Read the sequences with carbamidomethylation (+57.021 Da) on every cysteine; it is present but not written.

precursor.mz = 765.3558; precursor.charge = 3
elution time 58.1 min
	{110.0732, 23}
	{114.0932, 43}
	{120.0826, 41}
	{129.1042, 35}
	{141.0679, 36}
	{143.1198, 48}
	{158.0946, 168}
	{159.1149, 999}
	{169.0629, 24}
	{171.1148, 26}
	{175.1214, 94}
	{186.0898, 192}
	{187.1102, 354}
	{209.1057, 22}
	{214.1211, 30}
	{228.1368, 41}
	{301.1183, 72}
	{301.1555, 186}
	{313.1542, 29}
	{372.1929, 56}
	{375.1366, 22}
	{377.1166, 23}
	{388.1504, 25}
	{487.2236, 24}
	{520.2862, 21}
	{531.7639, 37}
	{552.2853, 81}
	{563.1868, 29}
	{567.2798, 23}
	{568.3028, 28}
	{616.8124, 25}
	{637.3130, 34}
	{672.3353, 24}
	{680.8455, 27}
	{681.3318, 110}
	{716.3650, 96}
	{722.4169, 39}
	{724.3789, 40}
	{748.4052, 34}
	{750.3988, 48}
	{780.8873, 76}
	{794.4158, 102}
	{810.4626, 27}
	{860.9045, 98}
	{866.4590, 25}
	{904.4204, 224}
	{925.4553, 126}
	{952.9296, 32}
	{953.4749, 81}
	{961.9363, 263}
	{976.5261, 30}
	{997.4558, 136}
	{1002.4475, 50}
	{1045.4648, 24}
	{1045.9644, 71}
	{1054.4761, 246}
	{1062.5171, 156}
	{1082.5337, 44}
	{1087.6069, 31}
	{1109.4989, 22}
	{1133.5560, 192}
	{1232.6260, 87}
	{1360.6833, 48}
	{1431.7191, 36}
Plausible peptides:
1) SVNADSCEAQVAHMIETFER: 99%
Elemental formula: C94H148N28O35S2; Calculated mass: 2293.0103 Da; Share of listed intensity explained: 86%; Organism: Carnobacterium maltaromaticum; Order not fixed by the main ion series: S1-V2, T17-E19
Marked peaks: y1 = 175.12 | y4 = 552.29 | y5 = 681.33 | y6 = 794.42 | y7 = 925.46 | y8 = 1062.52 | y8²⁺ = 531.76 | y9 = 1133.56 | y9²⁺ = 567.28 | y10 = 1232.63 | y10²⁺ = 616.81 | y11 = 1360.68 | y11²⁺ = 680.85 | y12 = 1431.72 | y12²⁺ = 716.37 | y13²⁺ = 780.89 | y14²⁺ = 860.90 | y15²⁺ = 904.42 | y16²⁺ = 961.94 | y17²⁺ = 997.46 | y18²⁺ = 1054.48 | b2 = 187.11 | b3 = 301.16 | b4 = 372.19 | b5 = 487.22 | y1-NH3 = 158.09 | y11-NH3²⁺ = 672.34 | y16-H2O²⁺ = 952.93 | y18-H2O²⁺ = 1045.46 | y18-NH3²⁺ = 1045.96 | a2 = 159.11 | int(VA-CO) = 143.12 | int(VA) = 171.11 | int(NA) = 186.09 | int(AH) = 209.11 | int(VN) = 214.12 | int(QV) = 228.14 | int(NAD) = 301.12 | int(SCE) = 377.12 | int(NADS) = 388.15 | imm(H) = 110.07 | imm(F) = 120.08

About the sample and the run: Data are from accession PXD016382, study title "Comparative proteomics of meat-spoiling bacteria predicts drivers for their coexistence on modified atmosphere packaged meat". Experimental condition: material: bacterial cells; medium: meat simulation medium; time: exponential growth phase. Proteins were cut into peptides with trypsin. Acquisition: HCD on Q Exactive HF-X.